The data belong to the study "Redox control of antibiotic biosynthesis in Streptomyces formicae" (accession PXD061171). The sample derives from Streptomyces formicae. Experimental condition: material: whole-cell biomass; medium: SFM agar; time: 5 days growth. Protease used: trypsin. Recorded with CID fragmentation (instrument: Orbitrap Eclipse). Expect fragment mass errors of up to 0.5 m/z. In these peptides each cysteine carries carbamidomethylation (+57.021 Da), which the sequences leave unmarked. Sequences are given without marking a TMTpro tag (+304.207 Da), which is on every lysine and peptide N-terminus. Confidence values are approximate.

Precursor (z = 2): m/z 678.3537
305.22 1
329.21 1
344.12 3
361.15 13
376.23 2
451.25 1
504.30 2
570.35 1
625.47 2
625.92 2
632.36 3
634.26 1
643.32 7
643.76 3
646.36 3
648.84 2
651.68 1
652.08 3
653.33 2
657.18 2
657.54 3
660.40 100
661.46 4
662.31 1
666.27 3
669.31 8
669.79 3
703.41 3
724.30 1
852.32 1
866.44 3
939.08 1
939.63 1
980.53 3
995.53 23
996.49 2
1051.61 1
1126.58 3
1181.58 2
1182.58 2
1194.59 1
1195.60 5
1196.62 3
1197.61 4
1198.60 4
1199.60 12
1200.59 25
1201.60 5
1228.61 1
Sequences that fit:
  AQQAYEWR | 0.99
Modifications: only the fixed ones | Chemical formula: C55[13C]7H91N15[15N]2O17 | Calculated monoisotopic mass: 1354.6954 Da | Mass error: -1.9 ppm | Matched intensity: 23% | Protein match: Putative penicillin acylase (KY5_1558c, A0A291Q500) | Protein positions: 642-649 | Organism: Streptomyces formicae | Order not fixed by the main ion series: none
Annotation: 344.12: y2-NH3 | 361.15: y2 | 632.36: b3 | 669.31: p-H2O++ | 703.41: b4 | 866.44: b5 | 980.53: y7 | 995.53: b6 | 996.49: b6 M+1 | 1181.58: b7 | 1182.58: b7 M+1